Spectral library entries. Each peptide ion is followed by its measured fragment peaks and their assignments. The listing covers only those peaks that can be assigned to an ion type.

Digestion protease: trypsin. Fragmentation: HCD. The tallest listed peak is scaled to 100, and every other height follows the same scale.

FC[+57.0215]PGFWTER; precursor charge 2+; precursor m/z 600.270
892.43:63 [y7]
875.41:3 [y7-NH3]
795.38:12 [y6]
738.36:5 [y5]
591.29:6 [y4]
446.72:10 [y7++]
405.21:5 [y3]
308.11:10 [b2]
302.15:5 [internal-PGF]
280.11:6 [a2]
175.12:11 [y1]
159.09:5 [W immonium]
133.04:4 [C(cam) immonium]
120.08:100 [F immonium]
102.06:5 [E immonium]
84.05:7 [E-H2O immonium]
ID confidence: near certain, 99%